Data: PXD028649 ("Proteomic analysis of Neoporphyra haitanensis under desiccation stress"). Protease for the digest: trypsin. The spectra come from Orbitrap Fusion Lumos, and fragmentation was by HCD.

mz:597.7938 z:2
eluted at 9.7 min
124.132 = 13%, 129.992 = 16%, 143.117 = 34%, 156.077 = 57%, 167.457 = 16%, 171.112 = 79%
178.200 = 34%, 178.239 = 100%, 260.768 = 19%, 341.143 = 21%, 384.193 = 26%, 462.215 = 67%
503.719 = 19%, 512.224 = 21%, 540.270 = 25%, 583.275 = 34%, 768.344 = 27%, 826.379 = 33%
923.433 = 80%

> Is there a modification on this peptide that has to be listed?
No, nothing to report.

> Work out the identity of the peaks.
mz,ion
156.08,y1 +H
384.19,y3 +EV
583.28,y5 +AQ
826.38,y7 +DQ
923.43,y8 +P
462.22,y8(2+)
171.11,b2 +VA
143.12,a2

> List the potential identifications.
VATPDQAQEVH
Match probability: 99%
Alternative assignments: none in contention

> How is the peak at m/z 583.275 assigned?
The annotation at m/z 583.275 is y5, which stands for the last 5 residues (AQEVH), charge 1+.

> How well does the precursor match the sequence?
Using the theoretical m/z of 597.7911, one obtains an error of +4.5 ppm.

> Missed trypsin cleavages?
Zero.